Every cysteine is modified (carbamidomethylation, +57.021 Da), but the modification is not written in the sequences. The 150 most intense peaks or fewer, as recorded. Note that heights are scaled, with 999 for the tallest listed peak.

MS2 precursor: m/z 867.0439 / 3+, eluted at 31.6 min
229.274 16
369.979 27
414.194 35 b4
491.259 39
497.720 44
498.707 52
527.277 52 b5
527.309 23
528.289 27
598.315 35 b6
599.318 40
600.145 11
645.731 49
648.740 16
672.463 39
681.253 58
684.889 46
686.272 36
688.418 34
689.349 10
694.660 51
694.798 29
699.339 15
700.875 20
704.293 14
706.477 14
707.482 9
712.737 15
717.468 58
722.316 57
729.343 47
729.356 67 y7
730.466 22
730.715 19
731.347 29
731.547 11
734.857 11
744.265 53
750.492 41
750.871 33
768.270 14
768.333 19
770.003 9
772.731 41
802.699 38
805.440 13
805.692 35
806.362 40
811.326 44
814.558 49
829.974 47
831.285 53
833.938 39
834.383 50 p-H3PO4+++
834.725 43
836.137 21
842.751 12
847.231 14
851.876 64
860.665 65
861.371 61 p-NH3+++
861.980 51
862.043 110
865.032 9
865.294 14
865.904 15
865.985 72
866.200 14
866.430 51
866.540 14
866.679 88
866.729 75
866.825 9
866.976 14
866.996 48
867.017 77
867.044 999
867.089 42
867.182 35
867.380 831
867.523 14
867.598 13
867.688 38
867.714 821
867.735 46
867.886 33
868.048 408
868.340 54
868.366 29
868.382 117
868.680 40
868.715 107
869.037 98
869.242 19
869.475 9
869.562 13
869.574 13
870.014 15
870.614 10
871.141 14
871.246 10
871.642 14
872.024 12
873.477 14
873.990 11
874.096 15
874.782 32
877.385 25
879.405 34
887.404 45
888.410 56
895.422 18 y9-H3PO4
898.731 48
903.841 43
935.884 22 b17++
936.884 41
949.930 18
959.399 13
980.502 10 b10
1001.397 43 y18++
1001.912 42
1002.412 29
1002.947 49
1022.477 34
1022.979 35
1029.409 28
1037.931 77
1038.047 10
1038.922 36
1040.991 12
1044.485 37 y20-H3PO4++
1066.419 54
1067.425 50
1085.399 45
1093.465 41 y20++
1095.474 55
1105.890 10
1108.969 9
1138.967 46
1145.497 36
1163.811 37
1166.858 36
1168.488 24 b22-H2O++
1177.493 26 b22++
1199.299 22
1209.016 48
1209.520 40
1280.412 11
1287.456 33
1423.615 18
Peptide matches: {"SPQTLAPVGEDAMKT(ph)PS(ph)PAAEDAR": "fairly confident"}
Molecular formula: C102H169N29O44P2S | Calculated mass: 2598.1074 Da | Precursor error: +0.9 ppm | Protein match: Symplekin (SYMPK, Q92797) | Taxon: Homo sapiens | Residues whose order the peaks leave open: S1-T4, P7-E10, D11-S17, P18-D22, A23-R24

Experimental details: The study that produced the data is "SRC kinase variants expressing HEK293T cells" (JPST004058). Material from Homo sapiens was analysed. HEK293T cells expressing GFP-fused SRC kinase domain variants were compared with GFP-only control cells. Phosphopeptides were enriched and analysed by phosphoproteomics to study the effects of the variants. Proteins were cut into peptides with trypsin.